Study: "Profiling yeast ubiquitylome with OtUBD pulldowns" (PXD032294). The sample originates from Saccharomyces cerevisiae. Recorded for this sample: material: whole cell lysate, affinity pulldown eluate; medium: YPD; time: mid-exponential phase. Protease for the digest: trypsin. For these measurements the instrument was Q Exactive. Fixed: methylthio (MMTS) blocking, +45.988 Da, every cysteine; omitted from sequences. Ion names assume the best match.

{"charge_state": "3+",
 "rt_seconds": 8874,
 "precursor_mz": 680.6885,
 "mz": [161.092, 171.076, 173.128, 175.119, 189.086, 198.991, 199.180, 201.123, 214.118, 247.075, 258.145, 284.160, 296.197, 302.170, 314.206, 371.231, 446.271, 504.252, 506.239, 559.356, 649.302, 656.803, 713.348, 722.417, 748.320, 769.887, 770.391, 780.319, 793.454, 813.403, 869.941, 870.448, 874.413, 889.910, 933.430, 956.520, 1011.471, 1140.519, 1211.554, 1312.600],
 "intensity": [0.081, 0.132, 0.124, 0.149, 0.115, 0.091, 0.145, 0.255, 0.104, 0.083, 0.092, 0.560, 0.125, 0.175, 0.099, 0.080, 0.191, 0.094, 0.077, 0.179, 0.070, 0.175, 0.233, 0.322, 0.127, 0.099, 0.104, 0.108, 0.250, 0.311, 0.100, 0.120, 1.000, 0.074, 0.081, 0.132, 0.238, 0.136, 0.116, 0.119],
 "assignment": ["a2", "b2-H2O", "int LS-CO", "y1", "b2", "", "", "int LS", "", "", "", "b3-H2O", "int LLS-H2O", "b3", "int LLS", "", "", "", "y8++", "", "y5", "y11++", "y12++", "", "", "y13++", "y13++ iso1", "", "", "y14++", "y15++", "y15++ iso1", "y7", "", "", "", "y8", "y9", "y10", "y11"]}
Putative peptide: STLLSLLTAEHPQSWNSR
Match probability: 99%
Formula: C89H142N26O29; Precursor error: +0.0 ppm; Share of listed intensity explained: 69%; Backbone bonds with an ion: 12 of 17; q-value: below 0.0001; Source protein: Uncharacterized ABC transporter ATP-binding protein YDR061W (YDR061W, Q12298); Organism: Saccharomyces cerevisiae